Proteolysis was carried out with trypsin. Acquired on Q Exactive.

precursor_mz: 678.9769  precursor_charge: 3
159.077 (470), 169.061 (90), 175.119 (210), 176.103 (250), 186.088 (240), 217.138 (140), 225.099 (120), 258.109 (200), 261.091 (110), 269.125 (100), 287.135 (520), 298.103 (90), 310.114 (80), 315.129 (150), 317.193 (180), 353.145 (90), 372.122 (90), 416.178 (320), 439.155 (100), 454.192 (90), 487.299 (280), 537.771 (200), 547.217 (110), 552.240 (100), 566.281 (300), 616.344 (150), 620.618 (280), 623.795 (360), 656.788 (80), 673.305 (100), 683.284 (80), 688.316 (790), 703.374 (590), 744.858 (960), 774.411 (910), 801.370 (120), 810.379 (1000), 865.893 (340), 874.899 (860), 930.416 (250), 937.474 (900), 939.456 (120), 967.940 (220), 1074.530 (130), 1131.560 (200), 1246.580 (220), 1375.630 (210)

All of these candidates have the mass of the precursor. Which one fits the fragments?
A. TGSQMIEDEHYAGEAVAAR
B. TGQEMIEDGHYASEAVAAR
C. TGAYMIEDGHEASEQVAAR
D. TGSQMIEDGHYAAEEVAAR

Best fit: B
Matched fragment ions of the b and y series: 5 for A, 22 for B, 3 for C and 3 for D.

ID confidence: secure, 99%
Annotated peaks: b2 (159.077); y1 (175.119); internal-GQ (186.088); internal-QE (258.109); internal-EM (261.091); b3-H2O (269.125); b3 (287.135); internal-DGH (310.114); internal-GQE (315.129); y3 (317.193); b4 (416.178); internal-EDGH (439.155); y5 (487.299); y10 2+ (537.771); b5 (547.217); y11 2+ (566.281); y6 (616.344); y12 2+ (623.795); precursor-NH3 3+ (673.305); y13 2+ (688.316); y7 (703.374); y14 2+ (744.858); y8 (774.411); y15-H2O 2+ (801.370); y15 2+ (810.379); y16-H2O 2+ (865.893); y16 2+ (874.899); y17-NH3 2+ (930.416); y9 (937.474); y10 (1074.530); y11 (1131.560); y12 (1246.580); y13 (1375.630)